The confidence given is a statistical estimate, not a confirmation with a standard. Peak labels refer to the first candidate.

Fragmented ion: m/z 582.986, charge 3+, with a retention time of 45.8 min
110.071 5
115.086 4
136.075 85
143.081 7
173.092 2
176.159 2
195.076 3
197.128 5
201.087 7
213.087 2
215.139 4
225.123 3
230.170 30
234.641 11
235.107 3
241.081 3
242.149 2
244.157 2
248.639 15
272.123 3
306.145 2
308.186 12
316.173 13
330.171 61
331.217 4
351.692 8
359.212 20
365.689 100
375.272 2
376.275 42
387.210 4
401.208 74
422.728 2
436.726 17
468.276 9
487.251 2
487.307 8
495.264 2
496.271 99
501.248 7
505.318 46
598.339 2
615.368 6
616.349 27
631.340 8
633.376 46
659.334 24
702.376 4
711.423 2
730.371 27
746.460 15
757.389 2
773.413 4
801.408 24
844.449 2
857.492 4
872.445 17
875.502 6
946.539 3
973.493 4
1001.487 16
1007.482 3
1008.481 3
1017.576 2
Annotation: 376.275 [y(1) +K[TMT6plex]]; 505.318 [y(2) +E]; 633.376 [y(3) +Q]; 746.460 [y(4) +I]; 875.502 [y(5) +E]; 946.539 [y(6) +A]; 1017.576 [y(7) +A]; 359.212 [b(1) +[TMT6plex]-E]; 496.271 [b(2) +H]; 248.639 [b(2)++]; 659.334 [b(3) +Y]; 330.171 [b(3)++]; 730.371 [b(4) +A]; 365.689 [b(4)++]; 801.408 [b(5) +A]; 401.208 [b(5)++]; 872.445 [b(6) +A]; 436.726 [b(6)++]; 1001.487 [b(7) +E]; 501.248 [b(7)++]; 487.307 [y(2)-H2O]; 244.157 [y(2)-H2O++]; 615.368 [y(3)-H2O]; 616.349 [y(3)-NH3]; 308.186 [y(3)-H2O++]; 857.492 [y(5)-H2O]; 331.217 [a(1)]; 468.276 [a(2)]; 631.340 [a(3)]; 702.376 [a(4)]; 773.413 [a(5)]; 844.449 [a(6)]; 973.493 [a(7)]; 115.086 [internal AA-CO]; 143.081 [internal AA]; 173.092 [internal AE-CO]; 201.087 [internal AE]; 235.107 [internal YA]; 242.149 [internal IQ]; 272.123 [internal AAE]; 306.145 [internal YAA]; 110.071 [imm. H]; 136.075 [imm. Y]; 230.170 [whole tag]
Peptide matches:
1. [TMT6plex]-EHYAAAEIQEK[TMT6plex] (0.99)
Modifications: a TMT 6/10/11-plex tag on the N-terminus and a TMT 6/10/11-plex tag on K11
Calculated monoisotopic mass: 1745.9354 Da
Backbone bonds with an ion: 10 of 10
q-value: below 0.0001
Protein match: Spectrin alpha chain (alpha-Spec, P13395)
Residues: 434-444
Protein's organism: Drosophila melanogaster
Measured neutral mass: 1745.936 Da

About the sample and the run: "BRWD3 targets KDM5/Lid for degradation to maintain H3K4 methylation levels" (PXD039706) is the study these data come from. Source organism: Drosophila melanogaster. The sample: material: embryos; time: 18-24 h after egg laying; extract: anti-HA immunoprecipitation; mixed conditions: BRWD3-HA IP and Oregon-R control IP, 3 replicates each. Digestion: trypsin. Spectra from Orbitrap Fusion, fragmentation method HCD.